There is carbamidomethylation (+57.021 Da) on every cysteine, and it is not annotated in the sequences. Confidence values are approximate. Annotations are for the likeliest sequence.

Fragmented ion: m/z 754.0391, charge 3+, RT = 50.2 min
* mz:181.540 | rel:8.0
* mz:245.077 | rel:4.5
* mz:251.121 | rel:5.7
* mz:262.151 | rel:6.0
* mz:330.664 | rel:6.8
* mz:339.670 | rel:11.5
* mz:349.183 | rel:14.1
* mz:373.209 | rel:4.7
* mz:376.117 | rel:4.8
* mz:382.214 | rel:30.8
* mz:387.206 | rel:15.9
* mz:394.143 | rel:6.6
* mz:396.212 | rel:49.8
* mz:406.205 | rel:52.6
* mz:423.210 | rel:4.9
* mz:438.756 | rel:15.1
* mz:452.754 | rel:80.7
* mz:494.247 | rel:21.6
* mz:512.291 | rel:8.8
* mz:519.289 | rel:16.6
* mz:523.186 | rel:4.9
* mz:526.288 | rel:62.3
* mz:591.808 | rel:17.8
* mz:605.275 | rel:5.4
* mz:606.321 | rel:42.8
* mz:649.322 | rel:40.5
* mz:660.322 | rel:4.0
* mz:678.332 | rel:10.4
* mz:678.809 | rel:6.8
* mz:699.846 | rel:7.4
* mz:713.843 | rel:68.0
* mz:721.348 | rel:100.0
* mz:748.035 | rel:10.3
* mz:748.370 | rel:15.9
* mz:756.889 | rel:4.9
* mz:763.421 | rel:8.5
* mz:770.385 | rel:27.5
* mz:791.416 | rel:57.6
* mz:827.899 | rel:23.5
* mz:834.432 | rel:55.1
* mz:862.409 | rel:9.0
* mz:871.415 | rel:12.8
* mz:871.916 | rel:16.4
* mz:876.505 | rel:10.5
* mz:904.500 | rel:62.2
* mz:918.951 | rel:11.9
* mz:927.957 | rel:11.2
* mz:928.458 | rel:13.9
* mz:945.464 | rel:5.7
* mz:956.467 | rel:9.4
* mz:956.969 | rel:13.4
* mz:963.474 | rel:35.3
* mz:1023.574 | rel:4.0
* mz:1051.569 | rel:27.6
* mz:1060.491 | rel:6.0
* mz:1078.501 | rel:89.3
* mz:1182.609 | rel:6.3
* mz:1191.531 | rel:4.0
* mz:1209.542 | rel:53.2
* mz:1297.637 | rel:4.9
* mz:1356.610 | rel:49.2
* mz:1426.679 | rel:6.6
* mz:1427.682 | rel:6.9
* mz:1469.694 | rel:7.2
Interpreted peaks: 262.151 is y(2) +SR | 349.183 is y(3) +S | 406.205 is y(4) +G | 519.289 is y(5) +I | 606.321 is y(6) +S | 721.348 is y(7) +D | 834.432 is y(8) +I | 963.474 is y(9) +E | 1078.501 is y(10) +D | 1209.542 is y(11) +M | 605.275 is y(11)^2 | 1356.610 is y(12) +F | 678.809 is y(12)^2 | 1469.694 is y(13) +I | 423.210 is b(3) +REH | 494.247 is b(4) +A | 678.332 is b(6) +PS | 339.670 is b(6)^2 | 791.416 is b(7) +I | 396.212 is b(7)^2 | 904.500 is b(8) +I | 452.754 is b(8)^2 | 1051.569 is b(9) +F | 526.288 is b(9)^2 | 1182.609 is b(10) +M | 591.808 is b(10)^2 | 1297.637 is b(11) +D | 649.322 is b(11)^2 | 1426.679 is b(12) +E | 713.843 is b(12)^2 | 770.385 is b(13)^2 +I | 827.899 is b(14)^2 +D | 871.415 is b(15)^2 +S | 927.957 is b(16)^2 +I | 956.467 is b(17)^2 +G | 945.464 is y(9)-18 | 1060.491 is y(10)-18 | 1191.531 is y(11)-18 | 660.322 is b(6)-18 | 330.664 is b(6)-18^2 | 387.206 is b(7)-18^2 | 862.409 is b(15)-18^2 | 918.951 is b(16)-18^2 | 763.421 is a(7) | 876.505 is a(8) | 1023.574 is a(9) | 748.035 is prec-18^3 | 748.370 is prec-17^3 | 245.077 is internal DE | 376.117 is internal MDE | 394.143 is internal FMD | 523.186 is internal FMDE | 871.916 is b(15)^2 isotope | 928.458 is b(16)^2 isotope | 956.969 is b(17)^2 isotope | 1427.682 is b(12) isotope
Hits:
#1 REHAPSIIFMDEIDSIGSSR - 0.99
PTMs: none | Molecular formula: C96H154N28O33S | Matched intensity: 94% | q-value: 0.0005 | Source protein: 26S proteasome regulatory subunit 8 (PSMC5, P62195) | Organism: Homo sapiens | Specificity: one end was not made by the enzyme

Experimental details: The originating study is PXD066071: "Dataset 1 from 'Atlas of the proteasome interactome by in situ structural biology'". The sample comes from Homo sapiens. The proteins had been digested by trypsin. Instrument used: Orbitrap Eclipse.